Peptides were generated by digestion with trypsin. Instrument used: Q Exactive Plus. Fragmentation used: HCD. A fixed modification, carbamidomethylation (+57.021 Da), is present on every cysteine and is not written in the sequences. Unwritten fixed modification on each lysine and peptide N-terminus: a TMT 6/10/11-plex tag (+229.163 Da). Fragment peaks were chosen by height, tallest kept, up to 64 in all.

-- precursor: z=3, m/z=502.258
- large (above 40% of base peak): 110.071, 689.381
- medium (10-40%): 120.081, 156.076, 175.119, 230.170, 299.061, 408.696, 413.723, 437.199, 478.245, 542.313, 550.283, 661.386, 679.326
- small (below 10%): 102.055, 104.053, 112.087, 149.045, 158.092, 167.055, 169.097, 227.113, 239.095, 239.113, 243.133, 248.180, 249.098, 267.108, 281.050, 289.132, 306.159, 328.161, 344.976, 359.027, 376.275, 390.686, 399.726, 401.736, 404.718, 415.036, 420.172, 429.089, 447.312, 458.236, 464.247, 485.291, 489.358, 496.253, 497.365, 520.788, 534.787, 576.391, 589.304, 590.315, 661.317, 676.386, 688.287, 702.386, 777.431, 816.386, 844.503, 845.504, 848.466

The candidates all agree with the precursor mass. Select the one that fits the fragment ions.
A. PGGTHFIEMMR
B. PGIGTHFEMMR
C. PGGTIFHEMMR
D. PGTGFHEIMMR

It is D, PGTGFHEIMMR. Matched b and y ions by option: 7 for A, 4 for B, 5 for C and 13 for D.

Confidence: very high, 99%
Marked peaks:
102.055 imm. E
104.053 imm. M
110.071 imm. H
112.087 imm. R-NH3
120.081 imm. F
158.092 y(1)-NH3
175.119 y(1)
230.170 whole tag
239.113 HE-CO internal
243.133 EI internal
249.098 HE-H2O internal
267.108 HE internal
289.132 y(2)-NH3
306.159 y(2)
404.718 b(6)-H2O(2+)
408.696 y(6)(2+)
413.723 b(6)(2+)
420.172 y(3)-NH3
437.199 y(3)
478.245 b(7)(2+)
485.291 b(3)
496.253 prec-H2O(3+)
534.787 b(8)(2+)
542.313 b(4)
550.283 y(4)
661.317 y(5)-H2O
661.386 a(5)
679.326 y(5)
689.381 b(5)
816.386 y(6)